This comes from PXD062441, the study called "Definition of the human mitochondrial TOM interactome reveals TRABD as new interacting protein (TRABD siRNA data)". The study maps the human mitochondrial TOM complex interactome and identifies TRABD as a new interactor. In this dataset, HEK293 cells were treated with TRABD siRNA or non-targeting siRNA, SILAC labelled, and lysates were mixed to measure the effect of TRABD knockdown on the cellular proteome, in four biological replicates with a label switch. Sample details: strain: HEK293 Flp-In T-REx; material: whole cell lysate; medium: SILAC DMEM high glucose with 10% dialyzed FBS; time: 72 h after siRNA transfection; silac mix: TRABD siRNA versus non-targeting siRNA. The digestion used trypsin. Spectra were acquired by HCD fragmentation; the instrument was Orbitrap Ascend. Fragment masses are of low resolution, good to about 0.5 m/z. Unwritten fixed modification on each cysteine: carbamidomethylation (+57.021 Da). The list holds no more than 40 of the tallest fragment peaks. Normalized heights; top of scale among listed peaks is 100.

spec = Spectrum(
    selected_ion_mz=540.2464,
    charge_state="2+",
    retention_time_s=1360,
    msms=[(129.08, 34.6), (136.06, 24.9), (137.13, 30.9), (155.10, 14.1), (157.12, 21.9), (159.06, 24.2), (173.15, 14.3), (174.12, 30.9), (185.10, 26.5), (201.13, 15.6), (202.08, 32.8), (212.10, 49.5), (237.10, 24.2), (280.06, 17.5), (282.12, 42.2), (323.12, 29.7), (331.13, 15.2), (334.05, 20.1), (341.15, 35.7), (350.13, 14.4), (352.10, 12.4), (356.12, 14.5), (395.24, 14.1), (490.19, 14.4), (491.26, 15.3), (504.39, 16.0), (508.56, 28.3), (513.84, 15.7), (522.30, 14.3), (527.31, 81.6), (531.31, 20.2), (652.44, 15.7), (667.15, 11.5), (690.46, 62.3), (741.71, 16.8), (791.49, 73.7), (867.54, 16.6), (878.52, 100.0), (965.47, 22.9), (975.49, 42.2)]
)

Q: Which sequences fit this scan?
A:
#1 NSSTYWEGK[Label:13C(6)15N(2)] [0.99]

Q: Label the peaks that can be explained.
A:
- 136.06: imm. Y
- 137.13: y(1)-H2O
- 155.10: y(1)
- 159.06: imm. W
- 174.12: a(2)
- 185.10: b(2)-NH3
- 202.08: b(2)
- 212.10: y(2)
- 323.12: y(3)-H2O
- 341.15: y(3)
- 527.31: y(4)
- 531.31: prec-H2O^2+
- 690.46: y(5)
- 791.49: y(6)
- 878.52: y(7)
- 965.47: y(8)

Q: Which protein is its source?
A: Threonine--tRNA ligase 1, cytoplasmic (TARS1, P26639), residues 280 to 288.